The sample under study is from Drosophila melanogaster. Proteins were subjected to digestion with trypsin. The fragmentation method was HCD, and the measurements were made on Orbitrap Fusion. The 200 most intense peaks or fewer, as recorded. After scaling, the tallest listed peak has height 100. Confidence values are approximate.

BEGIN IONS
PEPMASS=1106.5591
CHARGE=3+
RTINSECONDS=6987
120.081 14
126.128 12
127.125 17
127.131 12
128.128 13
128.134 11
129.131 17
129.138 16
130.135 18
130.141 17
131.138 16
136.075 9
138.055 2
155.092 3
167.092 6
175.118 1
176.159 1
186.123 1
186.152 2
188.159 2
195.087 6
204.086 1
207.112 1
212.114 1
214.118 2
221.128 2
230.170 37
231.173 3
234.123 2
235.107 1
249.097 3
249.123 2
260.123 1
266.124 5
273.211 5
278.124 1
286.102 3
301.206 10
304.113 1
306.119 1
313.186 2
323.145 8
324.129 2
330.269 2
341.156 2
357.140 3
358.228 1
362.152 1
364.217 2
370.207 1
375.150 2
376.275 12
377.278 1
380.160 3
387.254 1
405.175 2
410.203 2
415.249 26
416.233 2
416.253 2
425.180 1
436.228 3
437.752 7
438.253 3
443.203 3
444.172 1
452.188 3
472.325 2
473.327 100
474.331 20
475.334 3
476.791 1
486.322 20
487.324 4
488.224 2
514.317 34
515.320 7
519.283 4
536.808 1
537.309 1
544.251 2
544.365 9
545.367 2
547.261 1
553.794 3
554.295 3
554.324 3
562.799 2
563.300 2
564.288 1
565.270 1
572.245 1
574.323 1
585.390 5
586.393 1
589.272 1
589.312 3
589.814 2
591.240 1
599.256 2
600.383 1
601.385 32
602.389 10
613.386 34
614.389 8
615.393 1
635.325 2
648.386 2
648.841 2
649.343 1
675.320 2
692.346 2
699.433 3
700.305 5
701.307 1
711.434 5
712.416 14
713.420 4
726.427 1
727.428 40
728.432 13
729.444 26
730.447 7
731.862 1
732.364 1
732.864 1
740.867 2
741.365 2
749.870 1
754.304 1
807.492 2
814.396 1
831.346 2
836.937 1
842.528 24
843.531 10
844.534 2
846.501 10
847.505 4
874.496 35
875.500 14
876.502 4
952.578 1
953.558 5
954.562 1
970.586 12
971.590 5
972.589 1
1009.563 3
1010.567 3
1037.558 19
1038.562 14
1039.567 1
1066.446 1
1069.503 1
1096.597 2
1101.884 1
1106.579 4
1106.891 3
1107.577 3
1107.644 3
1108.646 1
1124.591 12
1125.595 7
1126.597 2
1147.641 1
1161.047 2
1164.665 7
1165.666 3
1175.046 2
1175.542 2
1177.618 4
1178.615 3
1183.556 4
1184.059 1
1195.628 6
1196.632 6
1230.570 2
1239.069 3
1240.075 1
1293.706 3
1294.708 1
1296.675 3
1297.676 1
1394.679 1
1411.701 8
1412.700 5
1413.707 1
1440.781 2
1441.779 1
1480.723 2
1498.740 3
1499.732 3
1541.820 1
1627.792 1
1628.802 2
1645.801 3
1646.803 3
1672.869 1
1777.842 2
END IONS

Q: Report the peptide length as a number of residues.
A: Length: 26 residues.

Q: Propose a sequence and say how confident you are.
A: [TMT6plex]-ANVVNFYSATDSFMTFEGHQIQGAPK[TMT6plex] (0.99)

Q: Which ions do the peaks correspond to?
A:
- 376.275: y1
- 473.327: y2
- 544.365: y3
- 601.385: y4
- 729.444: y5
- 842.528: y6
- 970.586: y7
- 554.324: y8^2
- 1164.665: y9
- 1293.706: y10
- 1440.781: y11
- 1541.820: y12
- 1672.869: y13
- 836.937: y13^2
- 301.206: b1
- 415.249: b2
- 514.317: b3
- 613.386: b4
- 727.428: b5
- 874.496: b6
- 1037.558: b7
- 1124.591: b8
- 1195.628: b9
- 1296.675: b10
- 1411.701: b11
- 1498.740: b12
- 1645.801: b13
- 712.416: y5-NH3
- 953.558: y7-NH3
- 1147.641: y9-NH3
- 574.323: y9-NH3^2
- 1177.618: b9-H2O
- 1394.679: b11-NH3
- 1480.723: b12-H2O
- 1627.792: b13-H2O
- 273.211: a1
- 387.254: a2
- 486.322: a3
- 585.390: a4
- 699.433: a5
- 846.501: a6
- 1009.563: a7
- 1096.597: a8
- 167.092: internal GH-CO
- 186.123: internal NV-CO
- 195.087: internal GH
- 207.112: internal SF-CO
- 214.118: internal NV
- 221.128: internal TF-CO
- 235.107: internal SF
- 249.123: internal TF
- 260.123: internal SAT
- 266.124: internal HQ
- 286.102: internal TDS-H2O
- 304.113: internal TDS
- 306.119: internal EGH-H2O
- 313.186: internal NVV
- 323.145: internal GHQ
- 324.129: internal EGH
- 362.152: internal FMT-H2O
- 370.207: internal QIQ
- 375.150: internal SATD
- 380.160: internal FMT
- 425.180: internal NFY
- 436.228: internal GHQI
- 452.188: internal EGHQ
- 120.081: F immonium
- 136.075: Y immonium
- 230.170: whole tag
- 126.128: tag reporter
- 127.125: tag reporter
- 127.131: tag reporter
- 128.128: tag reporter
- 128.134: tag reporter
- 129.131: tag reporter
- 129.138: tag reporter
- 130.135: tag reporter
- 130.141: tag reporter
- 131.138: tag reporter
- 231.173: whole tag isotope
- 377.278: y1 isotope
- 416.253: b2 isotope
- 474.331: y2 isotope
- 475.334: y2 2nd isotope
- 487.324: a3 isotope
- 515.320: b3 isotope
- 545.367: y3 isotope
- 586.393: a4 isotope
- 602.389: y4 isotope
- 614.389: b4 isotope
- 615.393: b4 2nd isotope
- 713.420: y5-NH3 isotope
- 728.432: b5 isotope
- 730.447: y5 isotope
- 843.531: y6 isotope
- 844.534: y6 2nd isotope
- 847.505: a6 isotope
- 875.500: b6 isotope
- 876.502: b6 2nd isotope
- 954.562: y7-NH3 isotope
- 971.590: y7 isotope
- 972.589: y7 2nd isotope
- 1010.567: a7 isotope
- 1038.562: b7 isotope
- 1039.567: b7 2nd isotope
- 1125.595: b8 isotope
- 1126.597: b8 2nd isotope
- 1165.666: y9 isotope
- 1178.615: b9-H2O isotope
- 1196.632: b9 isotope
- 1294.708: y10 isotope
- 1297.676: b10 isotope
- 1412.700: b11 isotope
- 1413.707: b11 2nd isotope
- 1441.779: y11 isotope
- 1499.732: b12 isotope
- 1628.802: b13-H2O isotope
- 1646.803: b13 isotope

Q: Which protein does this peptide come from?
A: NTF2-related export protein (Ntf-2, Q9VRD6), residues 29 to 54.